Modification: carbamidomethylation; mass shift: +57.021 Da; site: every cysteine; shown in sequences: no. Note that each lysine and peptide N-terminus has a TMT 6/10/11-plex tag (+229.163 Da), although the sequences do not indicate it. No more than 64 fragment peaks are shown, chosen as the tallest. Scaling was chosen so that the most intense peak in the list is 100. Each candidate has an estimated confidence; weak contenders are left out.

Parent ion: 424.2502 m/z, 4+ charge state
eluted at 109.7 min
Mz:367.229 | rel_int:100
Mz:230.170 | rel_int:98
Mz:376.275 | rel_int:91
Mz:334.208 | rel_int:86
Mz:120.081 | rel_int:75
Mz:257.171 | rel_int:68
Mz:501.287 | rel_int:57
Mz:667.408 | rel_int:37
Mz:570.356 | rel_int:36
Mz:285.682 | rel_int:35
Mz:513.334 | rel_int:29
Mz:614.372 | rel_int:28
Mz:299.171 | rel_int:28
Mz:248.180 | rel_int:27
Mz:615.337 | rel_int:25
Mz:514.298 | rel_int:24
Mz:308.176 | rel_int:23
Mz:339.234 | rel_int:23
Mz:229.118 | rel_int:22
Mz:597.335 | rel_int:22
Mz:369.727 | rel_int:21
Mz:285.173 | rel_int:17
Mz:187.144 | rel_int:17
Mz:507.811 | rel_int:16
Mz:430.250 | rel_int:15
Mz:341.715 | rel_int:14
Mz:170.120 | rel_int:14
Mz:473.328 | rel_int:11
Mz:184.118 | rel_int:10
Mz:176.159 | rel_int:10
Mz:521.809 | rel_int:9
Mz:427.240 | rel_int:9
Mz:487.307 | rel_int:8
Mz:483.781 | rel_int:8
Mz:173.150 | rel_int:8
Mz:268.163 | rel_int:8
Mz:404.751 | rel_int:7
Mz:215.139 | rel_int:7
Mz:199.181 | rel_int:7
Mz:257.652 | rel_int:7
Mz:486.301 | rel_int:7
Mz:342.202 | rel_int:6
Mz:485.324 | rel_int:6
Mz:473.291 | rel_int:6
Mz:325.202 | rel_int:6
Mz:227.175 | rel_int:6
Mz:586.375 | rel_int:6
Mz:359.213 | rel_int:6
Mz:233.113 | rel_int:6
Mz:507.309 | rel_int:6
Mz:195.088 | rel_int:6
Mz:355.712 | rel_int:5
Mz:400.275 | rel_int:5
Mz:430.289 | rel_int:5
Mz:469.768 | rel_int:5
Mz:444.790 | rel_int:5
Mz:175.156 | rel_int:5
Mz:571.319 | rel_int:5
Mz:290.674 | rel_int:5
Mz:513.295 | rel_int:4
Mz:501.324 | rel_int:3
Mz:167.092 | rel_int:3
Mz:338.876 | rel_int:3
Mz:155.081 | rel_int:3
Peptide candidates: {"HFTILDAPGHK": "99%"}
PTMs: only the fixed ones | Molecular formula: C73[13C]8H126N18[15N]2O19 | Calculated mass: 1692.9717 Da | Bond coverage: 10 of 10 | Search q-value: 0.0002
Fragment ions:
imm. F 120.081
int PG 155.081
int GH-CO 167.092
b1^2 184.118
int TI-CO 187.144
int GH 195.088
int IL-CO 199.181
int TI 215.139
int IL 227.175
int LD 229.118
whole tag 230.170
y2^2 257.171
b2^2 257.652
y3^2 285.682
b3-H2O^2 299.171
b3^2 308.176
y4^2 334.208
a1 339.234
int ILD 342.202
b4-H2O^2 355.712
b1 367.229
y5^2 369.727
y1 376.275
y6^2 427.240
b6-H2O^2 469.768
y7^2 483.781
a2 486.301
y2 513.334
b2 514.298
y3 570.356
b3-H2O 597.335
y4 667.408

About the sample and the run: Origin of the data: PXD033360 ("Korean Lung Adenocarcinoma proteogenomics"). Biological source: Homo sapiens. Conditions of this sample: material: lung tissue; clinical group: never-smoker lung adenocarcinoma without EGFR or ALK alteration; extract: tryptic peptides, high-pH reversed-phase fraction, global proteome; fraction: 3. Digestion was done with trypsin. Instrument: Q Exactive, HCD.